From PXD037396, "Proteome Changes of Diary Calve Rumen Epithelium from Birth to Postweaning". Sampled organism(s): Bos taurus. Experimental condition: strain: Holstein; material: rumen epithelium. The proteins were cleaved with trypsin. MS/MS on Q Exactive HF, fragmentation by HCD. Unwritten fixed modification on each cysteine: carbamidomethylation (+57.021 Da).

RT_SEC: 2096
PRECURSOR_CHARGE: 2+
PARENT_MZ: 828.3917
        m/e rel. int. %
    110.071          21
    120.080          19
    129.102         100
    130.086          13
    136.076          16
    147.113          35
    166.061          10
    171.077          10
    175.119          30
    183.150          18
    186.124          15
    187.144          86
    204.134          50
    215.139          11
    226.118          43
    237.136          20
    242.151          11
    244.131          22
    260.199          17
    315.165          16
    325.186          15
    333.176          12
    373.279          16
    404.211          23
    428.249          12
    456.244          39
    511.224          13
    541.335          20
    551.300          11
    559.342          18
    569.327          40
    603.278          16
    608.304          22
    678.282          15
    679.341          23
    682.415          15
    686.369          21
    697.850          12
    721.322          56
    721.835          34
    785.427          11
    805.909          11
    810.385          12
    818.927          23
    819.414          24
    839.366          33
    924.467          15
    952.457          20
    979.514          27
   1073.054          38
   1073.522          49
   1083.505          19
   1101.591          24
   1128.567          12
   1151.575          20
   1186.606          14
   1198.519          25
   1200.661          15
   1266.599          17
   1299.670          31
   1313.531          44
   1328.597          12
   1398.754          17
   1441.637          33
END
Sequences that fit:
* TIKDDMLCAGFAEGK | almost certain
Chemical formula: C70H114N18O24S2
Mass error: -0.4 ppm
Explained intensity: 43%
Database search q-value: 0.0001
Source protein: tryptase (PRSS27, F1N7F5)
Protein's organism: Bos taurus
Neutral mass: 1654.769 Da
Residues the ladder does not order: T1-I2, G10-F11
Matched peaks: 147.113 is y1; 204.134 is y2; 333.176 is y3; 404.211 is y4; 608.304 is y6; 679.341 is y7; 839.366 is y8; 952.457 is y9; 1083.505 is y10; 1198.519 is y11; 1313.531 is y12; 1441.637 is y13; 721.322 is y13^2+; 215.139 is b2; 129.102 is y1-18; 130.086 is y1-17; 186.124 is y2-18; 315.165 is y3-18; 187.144 is a2; 120.080 is Imm-F